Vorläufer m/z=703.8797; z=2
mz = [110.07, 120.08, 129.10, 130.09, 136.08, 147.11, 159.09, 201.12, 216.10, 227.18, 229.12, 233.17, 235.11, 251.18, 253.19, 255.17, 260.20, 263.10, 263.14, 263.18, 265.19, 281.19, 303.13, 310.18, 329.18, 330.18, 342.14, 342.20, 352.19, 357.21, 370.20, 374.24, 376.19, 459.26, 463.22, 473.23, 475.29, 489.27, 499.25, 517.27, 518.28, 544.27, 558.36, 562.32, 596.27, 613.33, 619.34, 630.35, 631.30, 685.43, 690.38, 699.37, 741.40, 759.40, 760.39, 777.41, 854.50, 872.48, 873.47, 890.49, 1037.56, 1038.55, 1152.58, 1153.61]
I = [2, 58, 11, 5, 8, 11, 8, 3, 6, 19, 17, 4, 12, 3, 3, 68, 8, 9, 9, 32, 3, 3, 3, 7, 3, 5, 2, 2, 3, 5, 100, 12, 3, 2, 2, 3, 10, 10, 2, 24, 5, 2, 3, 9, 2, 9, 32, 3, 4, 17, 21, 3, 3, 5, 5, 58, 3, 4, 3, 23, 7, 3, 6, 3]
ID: (fo)-LIDFLSAGSTNLK
Posterior probability: 85%
Not ruled out: other, 15%
Theoretical neutral mass: 1405.7453 Da | Precursor mass error: -0.3 ppm | Share of listed intensity explained: 80% | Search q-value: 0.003 | Observed mass: 1405.745 Da | Order not shown by the fragments: L1-I2
Identified fragments:
ion	m/z
y1	147.11
y2	260.20
y3	374.24
y4	475.29
y5	562.32
y6	619.34
y6++	310.18
y7	690.38
y8	777.41
y9	890.49
y10	1037.56
y11	1152.58
b2	255.17
b3	370.20
b4	517.27
b5	630.35
y1-H2O	129.10
y1-NH3	130.09
y3-NH3	357.21
y8-H2O	759.40
y8-NH3	760.39
y9-H2O	872.48
y9-NH3	873.47
b3-H2O	352.19
b4-H2O	499.25
b6-H2O	699.37
a2	227.18
a3	342.20
a4	489.27
int. LS	201.12
int. TN	216.10
int. ID	229.12
int. DF-CO	235.11
int. DF	263.10
int. STN	303.13
int. TNL	329.18
int. IDF	376.19
F immonium	120.08

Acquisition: Derived from Drosophila melanogaster. The sample was digested using trypsin. The mass spectrometer used was Q Exactive, with HCD as the fragmentation method.